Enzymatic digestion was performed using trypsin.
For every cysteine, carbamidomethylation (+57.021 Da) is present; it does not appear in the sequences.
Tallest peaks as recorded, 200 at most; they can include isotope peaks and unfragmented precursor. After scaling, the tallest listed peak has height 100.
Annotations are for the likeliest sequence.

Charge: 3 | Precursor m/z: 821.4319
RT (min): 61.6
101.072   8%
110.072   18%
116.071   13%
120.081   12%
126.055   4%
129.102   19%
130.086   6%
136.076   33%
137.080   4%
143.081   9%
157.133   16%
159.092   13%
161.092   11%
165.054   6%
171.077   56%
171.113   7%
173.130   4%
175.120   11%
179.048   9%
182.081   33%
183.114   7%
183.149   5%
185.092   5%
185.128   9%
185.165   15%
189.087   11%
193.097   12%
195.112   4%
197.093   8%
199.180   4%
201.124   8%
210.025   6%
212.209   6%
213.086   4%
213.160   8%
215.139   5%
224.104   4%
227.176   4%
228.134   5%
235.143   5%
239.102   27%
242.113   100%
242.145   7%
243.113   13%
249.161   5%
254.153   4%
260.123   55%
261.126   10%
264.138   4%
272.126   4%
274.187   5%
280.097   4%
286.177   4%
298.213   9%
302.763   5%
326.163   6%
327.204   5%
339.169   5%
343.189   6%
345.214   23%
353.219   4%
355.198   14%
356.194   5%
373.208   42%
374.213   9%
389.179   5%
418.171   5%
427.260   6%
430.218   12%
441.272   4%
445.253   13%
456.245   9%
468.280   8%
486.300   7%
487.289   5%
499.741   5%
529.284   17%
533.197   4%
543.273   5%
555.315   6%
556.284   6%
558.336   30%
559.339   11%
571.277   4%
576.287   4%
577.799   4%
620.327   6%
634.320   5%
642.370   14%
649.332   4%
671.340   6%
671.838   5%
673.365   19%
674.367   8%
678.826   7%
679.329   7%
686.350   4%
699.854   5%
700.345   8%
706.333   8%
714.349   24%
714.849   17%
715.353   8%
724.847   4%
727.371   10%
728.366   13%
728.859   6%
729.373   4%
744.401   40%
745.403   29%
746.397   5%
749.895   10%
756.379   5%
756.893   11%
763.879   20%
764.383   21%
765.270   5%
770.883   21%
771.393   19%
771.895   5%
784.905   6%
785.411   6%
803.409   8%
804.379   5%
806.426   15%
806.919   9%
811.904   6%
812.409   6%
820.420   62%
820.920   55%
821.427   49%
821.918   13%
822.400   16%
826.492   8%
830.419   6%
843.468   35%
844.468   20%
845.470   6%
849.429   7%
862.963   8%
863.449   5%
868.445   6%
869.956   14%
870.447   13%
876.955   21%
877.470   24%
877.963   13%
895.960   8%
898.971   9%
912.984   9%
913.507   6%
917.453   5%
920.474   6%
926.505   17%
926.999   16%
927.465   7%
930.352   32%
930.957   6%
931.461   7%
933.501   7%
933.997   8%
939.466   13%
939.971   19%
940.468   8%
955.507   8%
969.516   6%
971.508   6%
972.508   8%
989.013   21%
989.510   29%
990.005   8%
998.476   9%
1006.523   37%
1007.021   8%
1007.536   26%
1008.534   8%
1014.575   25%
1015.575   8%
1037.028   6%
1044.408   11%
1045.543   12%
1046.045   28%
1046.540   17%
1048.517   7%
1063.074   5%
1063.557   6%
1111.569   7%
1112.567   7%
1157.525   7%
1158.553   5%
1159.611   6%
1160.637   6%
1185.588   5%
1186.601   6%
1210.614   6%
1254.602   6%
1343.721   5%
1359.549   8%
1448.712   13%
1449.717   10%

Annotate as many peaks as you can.
182.08 → y1+ +Y
239.10 → y2+ +G
830.42 → y8+
1254.60 → y12+
1448.71 → y14+ +PP
895.96 → y16++ +WR
939.47 → y17++ +S
989.01 → y18++ +V
1045.54 → y19++ +L
189.09 → b2+ +ST
260.12 → b3+ +A
373.21 → b4+ +I
1014.58 → b9+
1006.52 → b19++
1063.07 → b20++ +L
930.96 → y17-NH3++
1037.03 → y19-NH3++
171.08 → b2-H2O+
242.11 → b3-H2O+
355.20 → b4-H2O+
468.28 → b5-H2O+
876.96 → b16-NH3++
161.09 → a2+
345.21 → a4+
821.43 → prec+++
286.18 → internal TAI
298.21 → internal AIL
356.19 → internal NGAL
430.22 → internal SWR
529.28 → internal VSWR
110.07 → H immonium
136.08 → Y immonium
159.09 → W immonium
137.08 → Y immonium isotope
261.13 → b3+ isotope
374.21 → b4+ isotope
931.46 → y17-NH3++ isotope
939.97 → y17++ isotope
940.47 → y17++ 2nd isotope
989.51 → y18++ isotope
990.01 → y18++ 2nd isotope
1007.02 → b19++ isotope
1015.58 → b9+ isotope
1046.05 → y19++ isotope
1046.54 → y19++ 2nd isotope
1449.72 → y14+ isotope

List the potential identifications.
STAILVSWRPPPPETHNGALVGY
Match probability: 99%

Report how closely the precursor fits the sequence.
m/z (calc) = 821.4324; error = -0.6 ppm.